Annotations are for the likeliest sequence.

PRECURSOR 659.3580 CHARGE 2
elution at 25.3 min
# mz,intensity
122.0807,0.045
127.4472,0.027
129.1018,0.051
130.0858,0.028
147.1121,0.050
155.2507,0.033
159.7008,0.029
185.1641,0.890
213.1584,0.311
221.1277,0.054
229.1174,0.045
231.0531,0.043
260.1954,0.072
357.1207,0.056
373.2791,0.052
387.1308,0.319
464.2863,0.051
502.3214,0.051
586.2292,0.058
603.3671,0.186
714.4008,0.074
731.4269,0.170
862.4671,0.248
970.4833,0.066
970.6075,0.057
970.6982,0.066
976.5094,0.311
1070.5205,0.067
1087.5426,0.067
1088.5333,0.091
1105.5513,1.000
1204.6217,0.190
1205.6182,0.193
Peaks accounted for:
147.1121: y1+ +K
260.1954: y2+ +L
373.2791: y3+ +L
502.3214: y4+ +E
603.3671: y5+ +T
731.4269: y6+ +Q
862.4671: y7+ +M
976.5094: y8+ +N
1105.5513: y9+ +E
1204.6217: y10+ +V
213.1584: b2+ +IV
129.1018: y1-H2O+
130.0858: y1-NH3+
714.4008: y6-NH3+
1087.5426: y9-H2O+
1088.5333: y9-NH3+
185.1641: a2+
229.1174: internal-VE
1205.6182: y10+ isotope
Ranking:
#1 IVENMQTELLK, secure
Molecular formula: C57H100N14O19S
Calculated mass: 1316.7010 Da
Bond coverage: 10 of 10
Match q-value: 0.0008
Protein's organism: Spironucleus salmonicida
Measured neutral mass: 1316.701 Da
Order taken from the database: none

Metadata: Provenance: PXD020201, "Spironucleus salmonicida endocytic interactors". The sample was obtained from Spironucleus salmonicida. The sample: extract: native anti-HA co-immunoprecipitation eluate. The peptides result from digestion with trypsin. MS instrument: Orbitrap Fusion Lumos.